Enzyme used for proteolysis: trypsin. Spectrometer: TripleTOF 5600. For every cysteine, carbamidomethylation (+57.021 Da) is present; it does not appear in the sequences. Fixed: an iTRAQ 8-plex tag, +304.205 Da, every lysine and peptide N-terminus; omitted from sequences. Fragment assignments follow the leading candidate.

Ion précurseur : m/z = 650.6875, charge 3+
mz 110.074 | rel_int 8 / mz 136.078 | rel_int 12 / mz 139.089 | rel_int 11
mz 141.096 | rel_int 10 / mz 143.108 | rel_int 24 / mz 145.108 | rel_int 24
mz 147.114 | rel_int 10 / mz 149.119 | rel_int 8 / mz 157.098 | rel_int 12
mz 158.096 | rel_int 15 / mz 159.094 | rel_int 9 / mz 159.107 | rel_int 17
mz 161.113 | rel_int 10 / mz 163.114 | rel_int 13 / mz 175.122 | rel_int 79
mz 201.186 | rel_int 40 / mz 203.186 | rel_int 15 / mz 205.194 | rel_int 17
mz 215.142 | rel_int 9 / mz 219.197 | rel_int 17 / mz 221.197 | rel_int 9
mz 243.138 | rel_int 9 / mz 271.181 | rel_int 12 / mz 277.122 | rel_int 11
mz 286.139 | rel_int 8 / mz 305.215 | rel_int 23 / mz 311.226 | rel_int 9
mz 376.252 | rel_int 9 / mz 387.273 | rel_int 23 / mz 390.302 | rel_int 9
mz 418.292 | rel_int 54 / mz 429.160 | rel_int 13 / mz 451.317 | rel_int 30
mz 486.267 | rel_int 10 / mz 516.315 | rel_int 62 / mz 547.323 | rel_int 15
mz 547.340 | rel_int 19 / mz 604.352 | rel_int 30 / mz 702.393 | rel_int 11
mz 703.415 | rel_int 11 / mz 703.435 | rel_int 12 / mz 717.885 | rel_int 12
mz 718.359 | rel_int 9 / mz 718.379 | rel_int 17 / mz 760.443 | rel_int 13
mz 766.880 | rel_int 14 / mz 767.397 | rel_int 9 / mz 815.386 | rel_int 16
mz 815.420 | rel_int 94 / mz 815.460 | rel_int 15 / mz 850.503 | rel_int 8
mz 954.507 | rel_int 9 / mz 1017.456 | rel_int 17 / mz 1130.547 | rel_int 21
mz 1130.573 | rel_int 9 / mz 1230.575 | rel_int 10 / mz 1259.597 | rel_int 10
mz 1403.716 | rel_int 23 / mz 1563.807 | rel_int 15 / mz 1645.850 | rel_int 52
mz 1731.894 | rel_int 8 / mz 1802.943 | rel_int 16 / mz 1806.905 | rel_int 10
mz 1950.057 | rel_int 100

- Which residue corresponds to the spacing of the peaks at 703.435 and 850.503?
  The observed gap, 147.068, agrees with the residue mass of phenylalanine (F), 147.068.

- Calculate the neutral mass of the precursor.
  From (m/z − 1.00728) × 3 we get 1949.041 Da.

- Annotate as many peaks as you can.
  175.122 is y1 +R | 387.273 is y3 +VI | 516.315 is y4 +E | 718.379 is y6 +SD | 815.420 is y7 +P | 486.267 is y8++ +R | 1403.716 is y12 | 766.880 is y13++ +E | 418.292 is b1 +I | 547.340 is b2 +E | 604.352 is b3 +G | 703.435 is b4 +V | 850.503 is b5 +F | 717.885 is b10++ | 1563.807 is b11 +E | 271.181 is y2-NH3 | 954.507 is y8-NH3 | 1645.850 is b12-NH3 | 390.302 is a1 | 1950.057 is precursor | 157.098 is int. GV | 286.139 is int. EGV | 429.160 is int. PSDE | 305.215 is intact tag

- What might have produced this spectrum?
  #1 IEGVFERPSDEVIR (confidence 0.99)

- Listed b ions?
  b1, b2, b3, b4, b5, b10 and b11.

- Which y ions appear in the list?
  y1, y3, y4, y6, y7, y8, y12 and y13.